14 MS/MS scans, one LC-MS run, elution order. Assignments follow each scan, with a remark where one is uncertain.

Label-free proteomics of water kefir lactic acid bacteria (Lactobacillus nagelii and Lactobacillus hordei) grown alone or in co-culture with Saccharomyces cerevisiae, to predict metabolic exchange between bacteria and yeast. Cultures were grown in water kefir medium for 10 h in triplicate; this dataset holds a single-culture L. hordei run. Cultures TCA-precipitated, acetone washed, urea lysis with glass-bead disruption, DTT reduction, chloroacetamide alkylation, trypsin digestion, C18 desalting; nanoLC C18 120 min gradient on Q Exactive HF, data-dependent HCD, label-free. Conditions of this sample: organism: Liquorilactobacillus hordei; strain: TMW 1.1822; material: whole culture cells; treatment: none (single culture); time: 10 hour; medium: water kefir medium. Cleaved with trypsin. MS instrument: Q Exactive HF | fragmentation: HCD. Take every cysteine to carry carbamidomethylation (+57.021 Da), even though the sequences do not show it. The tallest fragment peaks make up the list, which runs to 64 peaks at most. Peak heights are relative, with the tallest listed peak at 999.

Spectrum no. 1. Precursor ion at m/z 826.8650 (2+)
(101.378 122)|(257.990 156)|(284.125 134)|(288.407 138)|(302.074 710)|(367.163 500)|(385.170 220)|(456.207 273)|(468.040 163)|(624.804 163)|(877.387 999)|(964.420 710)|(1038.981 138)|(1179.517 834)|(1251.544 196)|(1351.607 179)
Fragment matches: 877.387 (y8), 964.420 (y9), 1179.517 (y11), 1351.607 (y13), 284.125 (b3-H2O), 385.170 (b4-H2O), 456.207 (b5-H2O)
Putative peptide: EATTASQSPETNDSSK
Certainty: strong
Could also be: nothing close
Chemical formula: C64H105N19O32; Share of listed intensity explained: 59%; Residues whose order the peaks leave open: E1-T3, T4-A5, S6-Q7, P9-K16

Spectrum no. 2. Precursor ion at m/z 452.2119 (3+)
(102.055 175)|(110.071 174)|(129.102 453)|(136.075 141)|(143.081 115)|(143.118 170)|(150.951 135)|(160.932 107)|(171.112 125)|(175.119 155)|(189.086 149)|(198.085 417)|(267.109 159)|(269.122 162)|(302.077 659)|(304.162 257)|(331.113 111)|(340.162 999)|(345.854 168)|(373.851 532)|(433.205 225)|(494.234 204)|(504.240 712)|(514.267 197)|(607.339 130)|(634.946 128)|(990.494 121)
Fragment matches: no assignments
Putative peptide: not identified

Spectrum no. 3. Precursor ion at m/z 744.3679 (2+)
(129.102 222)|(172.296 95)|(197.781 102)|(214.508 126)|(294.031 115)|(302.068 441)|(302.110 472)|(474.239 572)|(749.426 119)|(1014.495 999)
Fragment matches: 1014.495 (y10), 474.239 (b4)
Putative peptide: KMVDPASASPNSQR
Certainty: weak
Could also be: nothing close

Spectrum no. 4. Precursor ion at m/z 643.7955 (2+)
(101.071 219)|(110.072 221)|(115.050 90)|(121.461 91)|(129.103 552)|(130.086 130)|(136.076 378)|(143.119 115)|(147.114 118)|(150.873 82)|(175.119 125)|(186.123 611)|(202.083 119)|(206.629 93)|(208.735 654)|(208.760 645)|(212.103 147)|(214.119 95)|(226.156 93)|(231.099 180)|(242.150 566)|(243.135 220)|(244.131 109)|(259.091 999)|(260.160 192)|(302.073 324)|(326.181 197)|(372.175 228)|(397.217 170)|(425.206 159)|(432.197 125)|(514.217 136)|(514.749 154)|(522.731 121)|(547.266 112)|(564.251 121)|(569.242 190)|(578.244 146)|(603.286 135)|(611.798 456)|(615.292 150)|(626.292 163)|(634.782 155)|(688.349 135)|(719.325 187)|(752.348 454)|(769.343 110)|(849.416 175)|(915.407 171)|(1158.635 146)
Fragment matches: 260.160 (y2), 397.217 (y3), 615.292 (y5), 752.348 (y6), 915.407 (y7), 514.749 (y8 2+), 259.091 (b2), 372.175 (b3), 514.217 (b8 2+), 578.244 (b9 2+), 242.150 (y2-H2O), 243.135 (y2-NH3), 688.349 (y6-CH4SO), 569.242 (b9-H2O 2+), 231.099 (a2), 611.798 (p-CH4SO 2+), 634.782 (p-H2O 2+), 101.071 (imm(Q)), 110.072 (imm(H)), 136.076 (imm(Y))
Putative peptide: EEIYHAM(+15.99)HQL
Certainty: very strong
Could also be: nothing close
Chemical formula: C56H83N15O18S; Share of listed intensity explained: 48%; Residues whose order the peaks leave open: A6-M7

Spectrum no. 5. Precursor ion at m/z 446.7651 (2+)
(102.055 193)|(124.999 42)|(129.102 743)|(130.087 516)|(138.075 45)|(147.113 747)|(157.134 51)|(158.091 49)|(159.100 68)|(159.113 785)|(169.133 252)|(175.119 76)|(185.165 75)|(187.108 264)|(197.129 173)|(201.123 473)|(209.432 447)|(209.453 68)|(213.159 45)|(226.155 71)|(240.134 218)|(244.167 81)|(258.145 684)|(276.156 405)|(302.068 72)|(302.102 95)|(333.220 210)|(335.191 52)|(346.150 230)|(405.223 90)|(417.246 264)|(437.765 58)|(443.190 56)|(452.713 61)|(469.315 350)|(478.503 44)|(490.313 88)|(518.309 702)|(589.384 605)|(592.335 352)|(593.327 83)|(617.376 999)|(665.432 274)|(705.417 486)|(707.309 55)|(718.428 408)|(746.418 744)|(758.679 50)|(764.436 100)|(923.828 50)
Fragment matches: 147.113 (y1), 276.156 (y2), 405.223 (b3), 518.309 (b4), 617.376 (b5), 746.418 (b6), 129.102 (y1-H2O), 130.087 (y1-NH3), 258.145 (y2-H2O), 490.313 (a4), 589.384 (a5), 718.428 (a6), 102.055 (imm(E))
Putative peptide: RFTLVEK
Certainty: moderate
Could also be: nothing close

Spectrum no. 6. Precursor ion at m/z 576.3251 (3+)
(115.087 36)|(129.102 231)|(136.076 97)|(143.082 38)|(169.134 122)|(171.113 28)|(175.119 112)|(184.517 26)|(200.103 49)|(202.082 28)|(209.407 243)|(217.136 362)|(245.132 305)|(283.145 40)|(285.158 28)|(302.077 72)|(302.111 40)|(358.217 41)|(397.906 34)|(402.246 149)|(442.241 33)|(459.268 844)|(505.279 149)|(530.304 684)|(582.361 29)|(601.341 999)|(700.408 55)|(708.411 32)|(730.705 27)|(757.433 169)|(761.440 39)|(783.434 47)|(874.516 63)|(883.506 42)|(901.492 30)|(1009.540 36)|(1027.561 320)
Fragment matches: 175.119 (y1), 402.246 (y4), 459.268 (y5), 530.304 (y6), 601.341 (y7), 700.408 (y8), 757.433 (y9), 901.492 (y11), 245.132 (b2), 358.217 (b3), 883.506 (b9), 1027.561 (b11), 442.241 (y5-NH3), 505.279 (b11-H2O 2+), 217.136 (a2), 115.087 (AA-CO internal), 143.082 (AA internal), 171.113 (VA internal), 200.103 (AAG internal), 202.082 (GSG internal), 285.158 (GGAV internal)
Putative peptide: IMLKPATAGSGVAAGGAVR
Certainty: very strong
Could also be: nothing close
Chemical formula: C74H131N23O22S; Share of listed intensity explained: 79%; Residues whose order the peaks leave open: I1-M2, K4-A8, G16-V18

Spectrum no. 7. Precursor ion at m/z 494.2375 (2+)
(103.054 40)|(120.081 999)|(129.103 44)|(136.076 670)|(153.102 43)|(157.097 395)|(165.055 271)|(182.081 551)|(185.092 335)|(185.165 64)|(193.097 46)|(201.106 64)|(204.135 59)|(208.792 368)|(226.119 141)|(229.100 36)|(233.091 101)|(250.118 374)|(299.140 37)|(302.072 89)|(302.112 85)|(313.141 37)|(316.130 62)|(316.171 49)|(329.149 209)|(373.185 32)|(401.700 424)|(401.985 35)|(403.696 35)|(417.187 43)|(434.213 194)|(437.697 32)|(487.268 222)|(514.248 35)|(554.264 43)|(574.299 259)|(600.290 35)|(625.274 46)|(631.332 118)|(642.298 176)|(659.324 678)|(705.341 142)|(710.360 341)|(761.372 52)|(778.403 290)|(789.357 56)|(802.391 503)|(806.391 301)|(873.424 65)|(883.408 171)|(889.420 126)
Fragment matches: no assignments
Putative peptide: unassigned

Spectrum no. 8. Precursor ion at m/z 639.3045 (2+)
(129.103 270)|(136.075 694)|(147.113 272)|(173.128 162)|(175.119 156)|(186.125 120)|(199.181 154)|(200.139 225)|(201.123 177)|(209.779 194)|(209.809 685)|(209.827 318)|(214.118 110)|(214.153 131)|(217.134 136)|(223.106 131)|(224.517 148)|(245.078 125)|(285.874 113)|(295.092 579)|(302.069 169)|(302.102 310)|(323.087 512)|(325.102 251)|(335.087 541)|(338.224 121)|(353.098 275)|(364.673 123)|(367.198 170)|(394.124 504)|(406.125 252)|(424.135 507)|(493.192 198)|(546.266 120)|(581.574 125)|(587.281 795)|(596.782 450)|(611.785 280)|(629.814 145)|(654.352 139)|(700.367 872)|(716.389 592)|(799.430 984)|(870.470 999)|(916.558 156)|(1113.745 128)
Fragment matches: no assignments
Putative peptide: unidentified

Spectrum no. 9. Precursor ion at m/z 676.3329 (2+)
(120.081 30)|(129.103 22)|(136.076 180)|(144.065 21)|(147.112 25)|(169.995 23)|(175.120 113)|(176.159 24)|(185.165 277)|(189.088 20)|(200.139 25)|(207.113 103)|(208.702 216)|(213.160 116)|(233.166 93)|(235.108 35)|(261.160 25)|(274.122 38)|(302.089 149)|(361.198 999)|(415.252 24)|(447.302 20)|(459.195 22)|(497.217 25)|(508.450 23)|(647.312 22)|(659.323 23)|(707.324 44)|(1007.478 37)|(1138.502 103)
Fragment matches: no assignments
Putative peptide: unknown

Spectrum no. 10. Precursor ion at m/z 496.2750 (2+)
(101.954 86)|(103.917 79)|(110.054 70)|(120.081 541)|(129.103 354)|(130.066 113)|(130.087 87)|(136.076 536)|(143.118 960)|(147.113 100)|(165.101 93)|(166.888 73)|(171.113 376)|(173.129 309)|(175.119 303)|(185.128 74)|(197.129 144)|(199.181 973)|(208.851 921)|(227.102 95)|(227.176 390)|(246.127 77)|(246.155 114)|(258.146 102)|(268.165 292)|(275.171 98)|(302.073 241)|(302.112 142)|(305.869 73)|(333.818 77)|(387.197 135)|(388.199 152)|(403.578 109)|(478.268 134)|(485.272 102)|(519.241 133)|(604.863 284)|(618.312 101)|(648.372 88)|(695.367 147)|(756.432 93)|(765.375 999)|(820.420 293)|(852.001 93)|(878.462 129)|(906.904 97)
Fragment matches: 147.113 (y1), 275.171 (y2), 519.241 (y4), 618.312 (y5), 765.375 (y6), 878.462 (y7), 227.176 (b2), 129.103 (y1-H2O), 130.087 (y1-NH3), 258.146 (y2-NH3), 199.181 (a2), 120.081 (imm(F))
Putative peptide: ILFVDEQK
Certainty: very strong
Could also be: nothing close
Chemical formula: C46H74N10O14; Share of listed intensity explained: 36%; Residues whose order the peaks leave open: D5-E6

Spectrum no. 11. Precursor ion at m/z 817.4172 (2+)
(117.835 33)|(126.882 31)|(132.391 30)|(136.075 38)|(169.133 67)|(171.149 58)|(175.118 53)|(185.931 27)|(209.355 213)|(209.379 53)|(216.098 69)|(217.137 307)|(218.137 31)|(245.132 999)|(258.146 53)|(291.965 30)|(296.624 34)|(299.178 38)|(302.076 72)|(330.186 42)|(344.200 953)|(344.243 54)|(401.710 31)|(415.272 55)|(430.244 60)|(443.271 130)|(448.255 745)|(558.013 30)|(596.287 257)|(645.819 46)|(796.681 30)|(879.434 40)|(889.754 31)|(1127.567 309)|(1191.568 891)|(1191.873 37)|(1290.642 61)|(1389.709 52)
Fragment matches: 175.118 (y1), 879.434 (y7), 1191.568 (y10), 596.287 (y10 2+), 1290.642 (y11), 645.819 (y11 2+), 1389.709 (y12), 245.132 (b2), 344.200 (b3), 443.271 (b4), 1127.567 (y10-CH4SO), 217.137 (a2), 415.272 (a4), 216.098 (TN internal), 330.186 (MVV internal)
Putative peptide: IMVVPTNEELSM(+15.99)VR
Certainty: strong
Could also be: nothing close
Chemical formula: C69H120N18O23S2; Share of listed intensity explained: 70%; Residues whose order the peaks leave open: I1-M2, P5-N7, E8-V13

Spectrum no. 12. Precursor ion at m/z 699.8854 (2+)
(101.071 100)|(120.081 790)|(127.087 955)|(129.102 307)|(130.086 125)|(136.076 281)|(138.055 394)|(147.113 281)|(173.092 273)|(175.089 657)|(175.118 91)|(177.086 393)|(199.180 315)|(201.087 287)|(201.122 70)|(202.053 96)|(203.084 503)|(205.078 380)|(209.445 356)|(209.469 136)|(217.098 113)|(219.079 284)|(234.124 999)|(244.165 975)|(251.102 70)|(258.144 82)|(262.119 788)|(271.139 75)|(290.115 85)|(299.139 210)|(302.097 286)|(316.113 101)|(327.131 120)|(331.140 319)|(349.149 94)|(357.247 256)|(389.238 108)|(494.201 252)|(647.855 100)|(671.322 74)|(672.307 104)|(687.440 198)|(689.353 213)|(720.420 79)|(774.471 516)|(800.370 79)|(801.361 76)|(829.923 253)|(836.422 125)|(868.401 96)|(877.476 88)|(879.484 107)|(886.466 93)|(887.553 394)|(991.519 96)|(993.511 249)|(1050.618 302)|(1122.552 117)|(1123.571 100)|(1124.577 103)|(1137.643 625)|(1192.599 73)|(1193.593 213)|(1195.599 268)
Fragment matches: no assignments
Putative peptide: none found

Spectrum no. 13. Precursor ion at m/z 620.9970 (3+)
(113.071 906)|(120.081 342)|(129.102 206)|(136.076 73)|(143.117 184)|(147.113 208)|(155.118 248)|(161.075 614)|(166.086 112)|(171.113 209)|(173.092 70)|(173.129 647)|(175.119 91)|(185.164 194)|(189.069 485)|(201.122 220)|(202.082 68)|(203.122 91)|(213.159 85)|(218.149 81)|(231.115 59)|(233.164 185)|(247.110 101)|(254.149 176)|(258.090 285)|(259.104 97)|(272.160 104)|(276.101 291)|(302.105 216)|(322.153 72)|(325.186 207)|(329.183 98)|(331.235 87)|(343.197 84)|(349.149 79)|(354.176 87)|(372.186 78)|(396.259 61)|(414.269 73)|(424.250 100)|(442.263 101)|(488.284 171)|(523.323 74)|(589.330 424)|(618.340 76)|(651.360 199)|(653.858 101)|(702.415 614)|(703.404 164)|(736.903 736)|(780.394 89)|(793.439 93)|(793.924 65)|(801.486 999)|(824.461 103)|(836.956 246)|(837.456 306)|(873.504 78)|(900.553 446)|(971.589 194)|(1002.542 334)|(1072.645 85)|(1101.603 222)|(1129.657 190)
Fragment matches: 147.113 (y1), 218.149 (y2), 331.235 (y3), 873.504 (y8), 1002.542 (y9), 1101.603 (y10), 651.360 (y12 2+), 736.903 (y14 2+), 793.439 (y15 2+), 836.956 (y16 2+), 189.069 (b2), 276.101 (b3), 129.102 (y1-H2O), 201.122 (y2-NH3), 258.090 (b3-H2O), 161.075 (a2), 259.104 (GNS internal), 372.186 (SIGN internal), 837.456 (y16 2+ isotope)
Putative peptide: GMSIGNSLVEADKIDLAK
Certainty: very strong
Could also be: nothing close
Chemical formula: C79H137N21O28S; Share of listed intensity explained: 35%; Residues whose order the peaks leave open: G1-M2, G5-N6, S7-L8, A11-D15
Looks chimeric with: IGTAVVLTAIER, charge 2, m/z 621.87; its peaks: 171.113 (b2), 175.119 (y1), 272.160 (b3), 343.197 (b4), 442.263 (b5), 488.284 (y4), 589.330 (y5), 702.415 (y6), 801.486 (y7), 900.553 (y8), 971.589 (y9), 1129.657 (y11)

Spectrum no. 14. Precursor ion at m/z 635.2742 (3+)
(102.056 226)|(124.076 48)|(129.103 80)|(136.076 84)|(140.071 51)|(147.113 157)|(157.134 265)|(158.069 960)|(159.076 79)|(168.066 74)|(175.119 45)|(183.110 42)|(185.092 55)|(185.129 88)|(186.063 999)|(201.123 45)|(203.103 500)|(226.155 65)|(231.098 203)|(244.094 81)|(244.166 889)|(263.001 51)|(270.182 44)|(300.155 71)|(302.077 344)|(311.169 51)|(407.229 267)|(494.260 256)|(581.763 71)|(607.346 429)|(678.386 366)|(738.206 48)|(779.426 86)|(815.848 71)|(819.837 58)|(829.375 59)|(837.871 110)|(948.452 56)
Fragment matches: no assignments
Putative peptide: no confident match